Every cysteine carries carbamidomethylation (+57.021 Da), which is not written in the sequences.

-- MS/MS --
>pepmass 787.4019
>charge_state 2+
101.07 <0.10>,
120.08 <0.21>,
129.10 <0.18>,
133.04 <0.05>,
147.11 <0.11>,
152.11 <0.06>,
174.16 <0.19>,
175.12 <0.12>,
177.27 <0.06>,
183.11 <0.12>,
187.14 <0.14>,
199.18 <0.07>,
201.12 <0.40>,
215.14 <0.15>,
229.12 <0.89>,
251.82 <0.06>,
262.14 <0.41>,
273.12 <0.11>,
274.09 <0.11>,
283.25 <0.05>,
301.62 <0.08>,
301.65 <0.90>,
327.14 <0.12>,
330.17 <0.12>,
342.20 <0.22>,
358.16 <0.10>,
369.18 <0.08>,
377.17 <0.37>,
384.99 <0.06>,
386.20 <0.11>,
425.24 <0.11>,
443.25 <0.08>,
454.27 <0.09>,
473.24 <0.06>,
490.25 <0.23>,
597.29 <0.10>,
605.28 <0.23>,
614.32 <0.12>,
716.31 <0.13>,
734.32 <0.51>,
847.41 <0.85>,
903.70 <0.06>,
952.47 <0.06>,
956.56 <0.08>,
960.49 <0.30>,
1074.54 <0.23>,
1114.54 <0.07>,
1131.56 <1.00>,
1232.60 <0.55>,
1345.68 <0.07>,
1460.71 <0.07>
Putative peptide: IDLTGNLIEDIDDK (prob. 0.99)
Modified residues: none | Cleavages seen: 13 of 13
Ion assignments: 129.10 y1-H2O, 147.11 y1, 187.14 int. LT-CO, 201.12 a2, 215.14 int. LT, 229.12 b2, 262.14 y2, 273.12 int. TGN, 330.17 int. DLT, 342.20 b3, 358.16 int. IED, 377.17 y3, 386.20 int. LTGN, 425.24 b4-H2O, 443.25 b4, 490.25 y4, 597.29 b6-NH3, 605.28 y5, 614.32 b6, 716.31 y6-H2O, 734.32 y6, 847.41 y7, 960.49 y8, 1074.54 y9, 1131.56 y10, 1232.60 y11, 1345.68 y12, 1460.71 y13

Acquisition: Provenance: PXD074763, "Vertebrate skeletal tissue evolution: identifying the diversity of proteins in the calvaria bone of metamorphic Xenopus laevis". Source species: Xenopus laevis. Experimental condition: material: calvaria bone (frontoparietal); time: stage NF60 (metamorphic tadpole). Enzyme used for proteolysis: trypsin. Run on Q Exactive HF-X. Where isotope peaks gave a fragment's charge, it was converted to its singly charged m/z.